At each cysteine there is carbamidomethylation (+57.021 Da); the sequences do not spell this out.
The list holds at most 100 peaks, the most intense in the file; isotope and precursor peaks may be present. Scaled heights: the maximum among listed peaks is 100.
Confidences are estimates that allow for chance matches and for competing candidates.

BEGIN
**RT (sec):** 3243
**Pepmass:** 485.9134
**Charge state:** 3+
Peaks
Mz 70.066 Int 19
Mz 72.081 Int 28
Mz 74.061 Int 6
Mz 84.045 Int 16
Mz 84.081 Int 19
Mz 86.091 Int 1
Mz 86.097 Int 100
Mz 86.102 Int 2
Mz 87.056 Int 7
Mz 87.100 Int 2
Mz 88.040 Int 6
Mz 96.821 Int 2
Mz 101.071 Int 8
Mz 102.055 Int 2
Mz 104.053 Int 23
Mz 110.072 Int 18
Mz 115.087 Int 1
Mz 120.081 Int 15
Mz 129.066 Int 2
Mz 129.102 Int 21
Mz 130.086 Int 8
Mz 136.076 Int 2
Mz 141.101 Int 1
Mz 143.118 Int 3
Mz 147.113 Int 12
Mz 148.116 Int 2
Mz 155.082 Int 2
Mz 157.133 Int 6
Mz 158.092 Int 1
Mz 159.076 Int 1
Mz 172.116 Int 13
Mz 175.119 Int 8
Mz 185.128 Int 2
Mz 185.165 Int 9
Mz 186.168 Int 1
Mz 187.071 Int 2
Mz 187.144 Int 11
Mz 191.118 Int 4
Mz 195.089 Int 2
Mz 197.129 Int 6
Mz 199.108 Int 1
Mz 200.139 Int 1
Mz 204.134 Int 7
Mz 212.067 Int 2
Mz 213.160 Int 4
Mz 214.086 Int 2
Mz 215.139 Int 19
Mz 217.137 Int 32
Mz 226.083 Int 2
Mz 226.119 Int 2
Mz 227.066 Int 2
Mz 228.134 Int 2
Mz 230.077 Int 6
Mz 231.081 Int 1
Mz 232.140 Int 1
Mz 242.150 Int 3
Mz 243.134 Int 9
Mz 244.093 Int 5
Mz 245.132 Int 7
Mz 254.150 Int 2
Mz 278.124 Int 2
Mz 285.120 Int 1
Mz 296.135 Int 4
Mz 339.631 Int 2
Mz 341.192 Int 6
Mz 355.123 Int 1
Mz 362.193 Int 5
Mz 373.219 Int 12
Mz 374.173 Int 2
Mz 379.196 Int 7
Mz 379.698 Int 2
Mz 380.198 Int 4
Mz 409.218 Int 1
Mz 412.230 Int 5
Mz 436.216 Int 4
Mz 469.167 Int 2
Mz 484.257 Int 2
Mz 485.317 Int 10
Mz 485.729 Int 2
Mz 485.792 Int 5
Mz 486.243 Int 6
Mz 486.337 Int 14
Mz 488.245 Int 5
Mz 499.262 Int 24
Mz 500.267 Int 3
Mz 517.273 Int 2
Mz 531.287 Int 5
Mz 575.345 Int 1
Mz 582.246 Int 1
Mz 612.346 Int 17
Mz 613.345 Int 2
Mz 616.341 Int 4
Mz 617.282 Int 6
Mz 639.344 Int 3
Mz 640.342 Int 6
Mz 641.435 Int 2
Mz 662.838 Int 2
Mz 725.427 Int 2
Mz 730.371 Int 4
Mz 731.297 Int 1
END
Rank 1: MLEDQNLISAHGK
Conf.: 99%
Chemical formula: C61H102N18O21S
Mass error: -0.3 ppm
Matched intensity: 59%
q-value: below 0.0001
Source protein: cAMP-activated global transcriptional regulator CRP (crp, P0ACK0)
Protein's organism: Escherichia coli
Measured neutral mass: 1454.718 Da
Peak annotations:
  74.061 y1++
  84.045 imm E-H2O
  84.081 imm K-NH3
  86.097 imm L/I
  87.056 imm N
  87.100 imm L/I iso1
  88.040 imm D
  101.071 imm Q
  102.055 imm E
  104.053 imm M
  110.072 imm H
  129.102 y1-H2O+
  130.086 y1-NH3+
  147.113 y1+
  148.116 y1+ iso1
  159.076 internal SA
  195.089 internal HG
  200.139 internal NL-CO
  204.134 y2+
  215.139 internal LE-CO
  217.137 a2+
  228.134 internal NL
  243.134 internal LE
  244.093 internal DQ
  245.132 b2+
  278.124 internal SAH-H2O
  296.135 internal SAH
  341.192 y3+
  374.173 b3+
  409.218 internal ISAH
  412.230 y4+
  499.262 y5+
  500.267 y5+ iso1
  612.346 y6+
  613.345 y6+ iso1
  662.838 y12++
  725.427 y7+
  731.297 b6+

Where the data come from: This sample is of Escherichia coli origin. The sample: strain: K-12; material: cell pellet; medium: M9 minimal medium with glucose. Enzyme used for proteolysis: trypsin. Instrument and fragmentation method: Q Exactive Plus, HCD.